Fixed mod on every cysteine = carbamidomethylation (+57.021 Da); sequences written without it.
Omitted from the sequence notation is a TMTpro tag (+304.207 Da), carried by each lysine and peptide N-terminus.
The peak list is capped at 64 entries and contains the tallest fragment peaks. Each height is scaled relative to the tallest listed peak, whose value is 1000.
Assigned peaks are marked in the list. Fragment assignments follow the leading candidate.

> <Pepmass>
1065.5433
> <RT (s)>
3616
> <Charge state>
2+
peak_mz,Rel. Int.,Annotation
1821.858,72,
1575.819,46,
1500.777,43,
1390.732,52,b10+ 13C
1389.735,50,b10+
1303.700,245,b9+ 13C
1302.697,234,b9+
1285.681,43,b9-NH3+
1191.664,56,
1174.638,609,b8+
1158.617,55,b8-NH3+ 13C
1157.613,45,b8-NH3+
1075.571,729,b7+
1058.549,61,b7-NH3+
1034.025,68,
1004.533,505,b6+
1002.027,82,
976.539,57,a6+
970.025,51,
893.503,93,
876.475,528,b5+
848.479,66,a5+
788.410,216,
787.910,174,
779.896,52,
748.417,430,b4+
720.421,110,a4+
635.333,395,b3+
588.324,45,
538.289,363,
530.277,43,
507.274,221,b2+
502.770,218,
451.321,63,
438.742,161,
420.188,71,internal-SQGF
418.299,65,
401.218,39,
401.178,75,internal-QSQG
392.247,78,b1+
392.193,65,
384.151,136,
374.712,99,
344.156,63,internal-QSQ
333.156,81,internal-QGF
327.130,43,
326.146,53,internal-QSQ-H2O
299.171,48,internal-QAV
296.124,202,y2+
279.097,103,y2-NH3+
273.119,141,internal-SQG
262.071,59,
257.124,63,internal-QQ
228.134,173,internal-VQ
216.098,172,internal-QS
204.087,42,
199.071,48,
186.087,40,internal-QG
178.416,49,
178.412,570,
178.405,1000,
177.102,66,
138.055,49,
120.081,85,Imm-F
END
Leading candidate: SDQLQQAVQSQGFINY
Confidence: 99%
Molecular formula: C87[13C]7H145N23[15N]2O31
Theoretical neutral mass: 2129.0714 Da
Error: +0.3 ppm
Intensity explained: 58%
Backbone bonds with an ion: 11 of 15
Neutral mass: 2129.072 Da
Stretches of unproven order: Q11-I14, N15-Y16

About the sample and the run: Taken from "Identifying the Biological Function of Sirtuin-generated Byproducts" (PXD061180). The sample was taken from Homo sapiens. Sample conditions: strain: HCT116; material: cell lysate; extract: soluble fraction after 48-58 °C heat gradient; multiplexed treatments: water control, O-acetyl-ADP-ribose, ADP-ribose, nicotinamide, NAD, AMP (1 mM each). Digestion protease: trypsin. Fragment spectra were generated by HCD and measured on Orbitrap Fusion Lumos.